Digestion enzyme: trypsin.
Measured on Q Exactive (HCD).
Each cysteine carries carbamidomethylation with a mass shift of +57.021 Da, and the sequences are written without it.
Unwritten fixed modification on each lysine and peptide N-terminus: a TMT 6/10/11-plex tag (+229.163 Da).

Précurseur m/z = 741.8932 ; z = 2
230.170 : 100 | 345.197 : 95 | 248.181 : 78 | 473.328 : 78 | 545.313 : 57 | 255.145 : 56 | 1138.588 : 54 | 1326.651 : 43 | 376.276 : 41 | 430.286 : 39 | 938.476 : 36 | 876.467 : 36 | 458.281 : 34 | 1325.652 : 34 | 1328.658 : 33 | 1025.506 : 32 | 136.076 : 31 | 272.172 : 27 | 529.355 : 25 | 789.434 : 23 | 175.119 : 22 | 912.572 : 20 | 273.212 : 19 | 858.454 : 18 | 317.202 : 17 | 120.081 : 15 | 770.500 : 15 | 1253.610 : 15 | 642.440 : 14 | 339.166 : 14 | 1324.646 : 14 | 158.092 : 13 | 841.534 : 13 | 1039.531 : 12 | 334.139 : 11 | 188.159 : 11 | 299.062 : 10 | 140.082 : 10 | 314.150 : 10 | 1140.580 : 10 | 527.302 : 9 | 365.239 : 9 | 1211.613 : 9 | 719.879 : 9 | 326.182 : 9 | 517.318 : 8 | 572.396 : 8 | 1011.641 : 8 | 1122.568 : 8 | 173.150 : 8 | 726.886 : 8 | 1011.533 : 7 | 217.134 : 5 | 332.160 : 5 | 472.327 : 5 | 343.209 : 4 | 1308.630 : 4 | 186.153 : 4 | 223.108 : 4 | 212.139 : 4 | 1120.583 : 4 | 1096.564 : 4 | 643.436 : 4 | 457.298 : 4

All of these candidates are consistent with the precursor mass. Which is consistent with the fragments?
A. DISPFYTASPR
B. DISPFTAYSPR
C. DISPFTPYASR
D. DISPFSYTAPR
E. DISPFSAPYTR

D - DISPFSYTAPR. Ion types: b and y; matched: 10 for A, 10 for B, 8 for C, 14 for D and 9 for E.

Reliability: 0.99
Peaks accounted for: 120.081 -> imm. F | 136.076 -> imm. Y | 158.092 -> y1-17 | 175.119 -> y1 | 230.170 -> intact tag | 255.145 -> y2-17 | 272.172 -> y2 | 314.150 -> int(SPF-18) | 317.202 -> a1 | 326.182 -> y3-17 | 332.160 -> int(SPF) | 339.166 -> y6-17^2+ | 343.209 -> y3 | 345.197 -> b1 | 430.286 -> a2 | 458.281 -> b2 | 517.318 -> a3 | 527.302 -> b3-18 | 545.313 -> b3 | 789.434 -> b5 | 858.454 -> b6-18 | 876.467 -> b6 | 938.476 -> y8 | 1011.533 -> a7 | 1025.506 -> y9 | 1039.531 -> b7 | 1120.583 -> y10-18 | 1122.568 -> b8-18 | 1138.588 -> y10 | 1140.580 -> b8 | 1211.613 -> b9
Apparently also in the isolation window: SIVLQAAVPK (2+), giving 376.276 -> y1 | 473.328 -> y2 | 529.355 -> b3 | 572.396 -> y3 | 642.440 -> b4 | 643.436 -> y4 | 770.500 -> b5 | 841.534 -> b6 | 912.572 -> b7 | 1011.641 -> b8